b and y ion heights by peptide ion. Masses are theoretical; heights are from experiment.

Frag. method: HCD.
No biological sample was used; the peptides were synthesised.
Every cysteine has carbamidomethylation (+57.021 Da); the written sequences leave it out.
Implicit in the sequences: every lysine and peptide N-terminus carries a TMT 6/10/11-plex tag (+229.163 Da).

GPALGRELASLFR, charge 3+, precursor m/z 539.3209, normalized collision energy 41
(175.119 100) [y1]
(287.192 25) [b1]
(322.187 11) [y2]
(384.244 4) [b2]
(391.248 22) [b6^2]
(435.271 10) [y3]
(455.282 78) [b3]
(455.769 11) [b7^2]
(496.288 4) [y8^2]
(512.311 11) [b8^2]
(522.303 34) [y4]
(524.799 5) [y9^2]
(547.830 23) [b9^2]
(568.366 37) [b4]
(581.341 5) [y10^2]
(591.346 82) [b10^2]
(593.341 56) [y5]
(616.859 4) [y11^2]
(625.387 23) [b5]
(647.888 35) [b11^2]
(665.385 17) [y12^2]
(706.425 40) [y6]
(721.422 24) [b12^2]
(835.467 37) [y7]
(910.531 1) [b7]
(1048.590 1) [y9]
(1094.652 1) [b9]
(1181.684 7) [b10]
(1294.768 2) [b11]

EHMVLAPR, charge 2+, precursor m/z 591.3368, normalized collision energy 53
(175.119 30) [y1]
(272.172 18) [y2]
(343.209 5) [y3]
(359.213 54) [b1]
(456.293 4) [y4]
(496.272 100) [b2]
(555.361 4) [y5]
(627.312 29) [b3]
(686.402 4) [y6]
(726.381 6) [b4]
(823.461 2) [y7]

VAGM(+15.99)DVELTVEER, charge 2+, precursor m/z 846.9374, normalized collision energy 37
(175.119 91) [y1]
(304.162 94) [y2]
(329.239 100) [b1]
(400.276 47) [b2]
(433.204 9) [y3]
(457.297 24) [b3]
(532.273 12) [y4]
(604.333 3) [b4]
(633.320 12) [y5]
(719.360 21) [b5]
(746.404 38) [y6]
(818.428 9) [b6]
(875.447 12) [y7]
(947.471 12) [b7]
(974.515 71) [y8]
(1060.555 3) [b8]
(1089.542 21) [y9]

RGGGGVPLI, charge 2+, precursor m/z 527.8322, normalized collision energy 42
(132.102 10) [y1]
(245.186 30) [y2]
(279.172 3) [b4^2]
(307.682 34) [b5^2]
(342.239 22) [y3]
(357.216 55) [b6^2]
(386.271 11) [b1]
(405.743 100) [b7^2]
(462.285 12) [b8^2]
(500.314 1) [b3]
(557.336 3) [b4]
(614.357 52) [b5]
(713.426 100) [b6]
(810.478 2) [b7]
(923.562 4) [b8]

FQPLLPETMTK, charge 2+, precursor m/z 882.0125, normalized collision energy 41
(376.276 32) [y1]
(377.239 92) [b1]
(505.297 100) [b2]
(602.350 20) [b3]
(608.364 14) [y3]
(709.412 21) [y4]
(715.434 43) [b4]
(828.518 16) [b5]
(838.454 5) [y5]
(935.507 53) [y6]
(1048.591 7) [y7]
(1054.613 1) [b7]
(1161.675 2) [y8]
(1258.728 6) [y9]

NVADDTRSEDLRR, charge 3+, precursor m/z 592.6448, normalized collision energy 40
(175.119 100) [y1]
(222.656 5) [y3^2]
(344.213 35) [b1]
(388.206 2) [y6^2]
(443.282 25) [b2]
(444.304 14) [y3]
(501.264 3) [b7^2]
(514.319 14) [b3]
(516.781 15) [y8^2]
(544.780 3) [b8^2]
(574.294 1) [y9^2]
(609.302 3) [b9^2]
(629.346 37) [b4]
(666.815 21) [b10^2]
(667.326 20) [y11^2]
(723.357 4) [b11^2]
(744.373 67) [b5]
(801.408 5) [b12^2]
(845.420 3) [b6]

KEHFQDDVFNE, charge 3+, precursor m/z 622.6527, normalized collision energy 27
(148.060 9) [y1]
(262.103 16) [y2]
(409.172 5) [y3]
(427.268 3) [b3^2]
(500.803 4) [b4^2]
(564.832 5) [b5^2]
(622.345 22) [b6^2]
(679.859 94) [b7^2]
(729.393 100) [b8^2]
(802.927 45) [b9^2]
(859.949 12) [b10^2]